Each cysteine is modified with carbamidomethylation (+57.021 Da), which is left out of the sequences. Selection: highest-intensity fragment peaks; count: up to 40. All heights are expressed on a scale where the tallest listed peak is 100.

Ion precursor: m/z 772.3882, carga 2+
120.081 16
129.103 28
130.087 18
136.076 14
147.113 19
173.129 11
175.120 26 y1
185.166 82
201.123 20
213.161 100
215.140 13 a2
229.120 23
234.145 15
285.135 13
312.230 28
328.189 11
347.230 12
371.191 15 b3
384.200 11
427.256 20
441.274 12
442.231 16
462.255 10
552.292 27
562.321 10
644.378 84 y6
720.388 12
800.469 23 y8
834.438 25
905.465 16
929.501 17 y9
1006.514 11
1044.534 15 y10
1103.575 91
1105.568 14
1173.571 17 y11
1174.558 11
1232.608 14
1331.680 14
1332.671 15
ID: LEQEDEGVPSTAIR
Est. probability: 90%
Alternative assignments: none close
Modifications: none; Theoretical neutral mass: 1542.7526 Da; Precursor error: +6.0 ppm; Explained intensity: 22%; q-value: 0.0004; Precursor neutral mass: 1542.762 Da; Order not fixed by the main ion series: L1-Q3, G7-V8, P9-I13

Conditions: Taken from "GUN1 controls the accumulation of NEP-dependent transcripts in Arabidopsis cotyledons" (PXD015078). Taxonomy: Arabidopsis thaliana. Recorded for this sample: strain: Col-0; genotype: wild type; material: seedlings (cotyledons); treatment: none (no lincomycin); time: 6 days after sowing; extract: soluble protein fraction. The protease used was trypsin. What were the spectra measured on? Q Exactive.